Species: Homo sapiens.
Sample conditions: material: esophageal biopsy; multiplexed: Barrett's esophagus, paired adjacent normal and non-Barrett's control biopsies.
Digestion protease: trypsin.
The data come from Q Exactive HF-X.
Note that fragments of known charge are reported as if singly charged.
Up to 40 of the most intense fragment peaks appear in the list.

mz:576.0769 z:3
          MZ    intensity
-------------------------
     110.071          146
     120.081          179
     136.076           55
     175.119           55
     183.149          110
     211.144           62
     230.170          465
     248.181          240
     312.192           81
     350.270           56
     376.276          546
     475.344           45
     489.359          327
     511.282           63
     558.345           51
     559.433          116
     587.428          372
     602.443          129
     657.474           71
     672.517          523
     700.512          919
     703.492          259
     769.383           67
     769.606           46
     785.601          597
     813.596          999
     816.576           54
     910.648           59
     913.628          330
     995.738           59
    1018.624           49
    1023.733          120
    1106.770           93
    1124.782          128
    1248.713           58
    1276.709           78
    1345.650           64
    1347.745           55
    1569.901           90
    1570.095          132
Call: [TMT6plex]-K[TMT6plex]LIPITIIK[TMT6plex] - very strong
PTMs: a TMT 6/10/11-plex tag on the N-terminus, a TMT 6/10/11-plex tag on K1 and a TMT 6/10/11-plex tag on K9
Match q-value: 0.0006
Taxon: Homo sapiens
Observed mass: 1725.209 Da
Matched peaks:
183.15 int. IP-CO
211.14 int. IP
230.17 whole tag
312.19 int. PIT
376.28 y(1)
489.36 y(2)
559.43 a(1)
587.43 b(1)
602.44 y(3)
672.52 a(2)
700.51 b(2)
703.49 y(4)
785.60 a(3)
813.60 b(3)
816.58 y(5)
910.65 b(4)
913.63 y(6)
995.74 a(5)
1023.73 b(5)
1106.77 b(6)-H2O
1124.78 b(6)